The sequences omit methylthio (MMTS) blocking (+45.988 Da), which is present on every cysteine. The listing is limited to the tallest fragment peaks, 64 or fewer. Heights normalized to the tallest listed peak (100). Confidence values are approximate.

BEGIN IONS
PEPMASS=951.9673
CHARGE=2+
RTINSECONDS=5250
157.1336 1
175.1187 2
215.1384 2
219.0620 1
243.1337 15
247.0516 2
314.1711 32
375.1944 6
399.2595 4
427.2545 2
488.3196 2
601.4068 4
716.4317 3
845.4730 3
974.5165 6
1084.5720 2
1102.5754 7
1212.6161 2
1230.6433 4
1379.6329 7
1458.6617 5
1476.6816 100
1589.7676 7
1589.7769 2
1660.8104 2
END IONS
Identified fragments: 175.1187 -> y1 +R, 488.3196 -> y4 +LSL, 601.4068 -> y5 +L, 716.4317 -> y6 +D, 845.4730 -> y7 +E, 974.5165 -> y8 +E, 1102.5754 -> y9 +Q, 1230.6433 -> y10 +Q, 1379.6329 -> y11 +C, 1476.6816 -> y12 +P, 1589.7676 -> y13 +L, 1660.8104 -> y14 +A, 243.1337 -> b2 +LE, 314.1711 -> b3 +A, 427.2545 -> b4 +L, 1084.5720 -> y9-H2O, 1212.6161 -> y10-H2O, 1458.6617 -> y12-H2O, 215.1384 -> a2, 399.2595 -> a4
Rank 1: LEALPCQQEEDLLSLR [high, 99%]
Mods: only the fixed ones
Mass error: -1.4 ppm
Matched intensity: 95%
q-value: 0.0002
Stretches of unproven order: L1-E2, L13-L15

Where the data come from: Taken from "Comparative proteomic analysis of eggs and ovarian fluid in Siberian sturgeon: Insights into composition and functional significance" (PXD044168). The biological material was derived from Acipenser baerii. Proteins were proteolysed with trypsin. Source instrument: Orbitrap Exploris 480.